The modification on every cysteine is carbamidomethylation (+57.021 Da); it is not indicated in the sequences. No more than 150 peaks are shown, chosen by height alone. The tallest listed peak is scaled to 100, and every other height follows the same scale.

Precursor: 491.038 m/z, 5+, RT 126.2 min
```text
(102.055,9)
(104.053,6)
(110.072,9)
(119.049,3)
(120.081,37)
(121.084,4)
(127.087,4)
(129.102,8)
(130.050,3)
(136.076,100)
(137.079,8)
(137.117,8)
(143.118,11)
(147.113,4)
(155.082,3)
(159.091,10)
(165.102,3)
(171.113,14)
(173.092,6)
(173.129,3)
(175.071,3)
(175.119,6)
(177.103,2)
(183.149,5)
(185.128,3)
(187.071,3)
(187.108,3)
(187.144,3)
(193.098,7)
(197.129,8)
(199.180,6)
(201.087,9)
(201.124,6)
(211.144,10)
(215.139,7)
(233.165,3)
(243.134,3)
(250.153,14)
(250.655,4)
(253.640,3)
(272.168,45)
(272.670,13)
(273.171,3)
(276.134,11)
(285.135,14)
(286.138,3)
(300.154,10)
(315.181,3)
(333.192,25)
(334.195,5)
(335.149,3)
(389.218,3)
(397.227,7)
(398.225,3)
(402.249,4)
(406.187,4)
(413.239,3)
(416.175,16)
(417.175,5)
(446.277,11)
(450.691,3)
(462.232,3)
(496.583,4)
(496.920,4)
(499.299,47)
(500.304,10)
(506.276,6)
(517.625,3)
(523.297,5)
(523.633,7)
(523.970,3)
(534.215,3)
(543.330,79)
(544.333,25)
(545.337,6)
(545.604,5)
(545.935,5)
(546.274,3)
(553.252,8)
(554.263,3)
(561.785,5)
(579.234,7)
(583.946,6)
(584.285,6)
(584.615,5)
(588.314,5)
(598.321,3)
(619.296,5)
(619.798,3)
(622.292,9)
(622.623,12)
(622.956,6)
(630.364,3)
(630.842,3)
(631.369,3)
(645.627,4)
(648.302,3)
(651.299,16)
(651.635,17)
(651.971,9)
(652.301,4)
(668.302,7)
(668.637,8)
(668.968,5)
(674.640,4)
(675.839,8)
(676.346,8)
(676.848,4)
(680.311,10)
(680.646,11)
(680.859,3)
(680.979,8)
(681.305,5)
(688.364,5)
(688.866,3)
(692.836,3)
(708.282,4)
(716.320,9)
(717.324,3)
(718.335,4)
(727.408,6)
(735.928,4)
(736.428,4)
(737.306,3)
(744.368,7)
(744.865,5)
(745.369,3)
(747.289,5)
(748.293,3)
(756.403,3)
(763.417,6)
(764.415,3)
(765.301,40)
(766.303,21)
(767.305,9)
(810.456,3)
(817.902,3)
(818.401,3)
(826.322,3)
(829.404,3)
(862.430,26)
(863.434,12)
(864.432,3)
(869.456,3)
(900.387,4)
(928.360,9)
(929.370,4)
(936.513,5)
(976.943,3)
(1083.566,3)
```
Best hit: VAELSSDDFHLDRHLYFACR 99%
PTMs: only the fixed ones
Elemental formula: C108H159N31O33S
Theoretical neutral mass: 2450.1437 Da
Bonds covered: 17 of 19
From protein: Golgi apparatus protein 1 (GLG1, Q92896)
Residues whose order the peaks leave open: V1-A2, R13-H14
Identified fragments: {"175.119": "y1", "335.149": "y2", "406.187": "y3", "553.252": "y4", "716.320": "y5", "829.404": "y6", "561.785": "y8^2", "619.296": "y9^2", "675.839": "y10^2", "744.368": "y11^2", "496.583": "y11^3", "817.902": "y12^2", "545.604": "y12^3", "583.946": "y13^3", "622.292": "y14^3", "651.299": "y15^3", "680.311": "y16^3", "171.113": "b2", "300.154": "b3", "413.239": "b4", "143.118": "a2", "102.055": "immonium E", "110.072": "immonium H", "120.081": "immonium F", "136.076": "immonium Y", "121.084": "immonium F iso1", "137.079": "immonium Y iso1", "496.920": "y11^3 iso1", "545.935": "y12^3 iso1", "546.274": "y12^3 iso2", "584.285": "y13^3 iso1", "584.615": "y13^3 iso2", "619.798": "y9^2 iso1", "622.623": "y14^3 iso1", "622.956": "y14^3 iso2", "651.635": "y15^3 iso1", "651.971": "y15^3 iso2", "652.301": "y15^3 iso3", "676.346": "y10^2 iso1", "676.848": "y10^2 iso2", "680.646": "y16^3 iso1", "680.979": "y16^3 iso2", "717.324": "y5 iso1", "744.865": "y11^2 iso1", "745.369": "y11^2 iso2", "818.401": "y12^2 iso1"}

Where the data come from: The sample was obtained from Homo sapiens. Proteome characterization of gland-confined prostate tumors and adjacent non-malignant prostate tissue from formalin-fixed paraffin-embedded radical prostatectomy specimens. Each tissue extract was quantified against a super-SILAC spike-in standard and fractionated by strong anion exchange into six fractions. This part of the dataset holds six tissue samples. Peptides were generated by digestion with trypsin. Fragmented using HCD.